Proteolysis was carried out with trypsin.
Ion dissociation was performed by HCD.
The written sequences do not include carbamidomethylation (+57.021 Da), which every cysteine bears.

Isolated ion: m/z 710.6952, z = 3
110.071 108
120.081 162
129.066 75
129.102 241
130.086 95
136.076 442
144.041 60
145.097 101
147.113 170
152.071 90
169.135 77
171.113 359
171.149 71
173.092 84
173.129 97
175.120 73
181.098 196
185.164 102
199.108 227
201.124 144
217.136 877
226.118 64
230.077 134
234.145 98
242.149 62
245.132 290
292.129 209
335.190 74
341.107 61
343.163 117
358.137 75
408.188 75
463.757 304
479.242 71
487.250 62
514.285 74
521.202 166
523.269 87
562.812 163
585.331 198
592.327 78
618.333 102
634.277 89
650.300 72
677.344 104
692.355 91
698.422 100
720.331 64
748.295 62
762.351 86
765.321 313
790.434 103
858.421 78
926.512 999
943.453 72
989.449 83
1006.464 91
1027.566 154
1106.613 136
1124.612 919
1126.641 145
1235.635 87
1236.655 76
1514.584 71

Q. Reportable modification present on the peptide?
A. Negative.

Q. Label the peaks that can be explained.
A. imm(H) (110.071), y1-H2O+ (129.102), y1-NH3+ (130.086), imm(Y) (136.076), y1+ (147.113), int(PT-CO) (171.113), int(PT-H2O) (181.098), int(PT) (199.108), a2+ (217.136), int(QP) (226.118), int(ND) (230.077), y2+ (234.145), int(LQ) (242.149), b2+ (245.132), int(YQ) (292.129), y3+ (335.190), int(NDL) (343.163), int(QND) (358.137), b3+ (408.188), y8++ (463.757), int(PMLH) (479.242), y9++ (514.285), int(YQND) (521.202), y10++ (562.812), y5+ (585.331), int(PMLHL) (592.327), y11-NH3++ (618.333), b5+ (650.300), int(PTPMLH) (677.344), y6+ (698.422), b6-NH3+ (748.295), b6+ (765.321), y8+ (926.512), b8-NH3+ (989.449), b8+ (1006.464), y9+ (1027.566), y10-H2O+ (1106.613), y10+ (1124.612), y11-NH3+ (1235.635)

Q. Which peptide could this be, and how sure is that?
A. {"MLYQNDLQPTPMLHLTSK": "high"}

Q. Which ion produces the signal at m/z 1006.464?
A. m/z 1006.464 = b8+; the first 8 residues (MLYQNDLQ), charge 1+.

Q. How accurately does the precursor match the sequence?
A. Error in ppm: -0.5 (calculated m/z 710.6956).

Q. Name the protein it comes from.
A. Contactin-2 (Cntn2, Q61330, Mus musculus), residues 951 to 968.